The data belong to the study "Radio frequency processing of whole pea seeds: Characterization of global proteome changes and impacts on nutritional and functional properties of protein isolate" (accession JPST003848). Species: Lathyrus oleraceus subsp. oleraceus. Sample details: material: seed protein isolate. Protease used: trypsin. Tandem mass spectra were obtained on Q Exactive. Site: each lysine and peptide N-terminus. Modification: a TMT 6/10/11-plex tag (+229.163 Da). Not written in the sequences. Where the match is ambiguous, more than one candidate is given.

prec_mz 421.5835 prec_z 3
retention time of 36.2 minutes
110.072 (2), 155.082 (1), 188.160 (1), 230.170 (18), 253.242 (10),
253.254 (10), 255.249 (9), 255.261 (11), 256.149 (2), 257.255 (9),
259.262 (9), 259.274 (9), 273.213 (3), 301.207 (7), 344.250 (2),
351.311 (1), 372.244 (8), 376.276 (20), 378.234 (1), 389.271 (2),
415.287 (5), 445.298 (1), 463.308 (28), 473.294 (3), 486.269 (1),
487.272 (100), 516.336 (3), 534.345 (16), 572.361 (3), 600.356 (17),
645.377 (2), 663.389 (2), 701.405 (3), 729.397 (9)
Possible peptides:
#1 AADLEASK	0.99
Precursor mass error: +0.2 ppm; Share of listed intensity explained: 74%; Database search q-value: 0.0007; Protein: EF-hand domain-containing protein (KIW84_044709, A0A9D4XIE0); Neutral mass: 1261.729 Da; Residues whose order the peaks leave open: none
Assigned peaks: y1+ = 376.28, y2+ = 463.31, y3+ = 534.35, y4+ = 663.39, b1+ = 301.21, b2+ = 372.24, b3+ = 487.27, b4+ = 600.36, b5+ = 729.40, y2-H2O+ = 445.30, y3-H2O+ = 516.34, y4-H2O+ = 645.38, a1+ = 273.21, a2+ = 344.25, a4+ = 572.36, a5+ = 701.41, intact tag = 230.17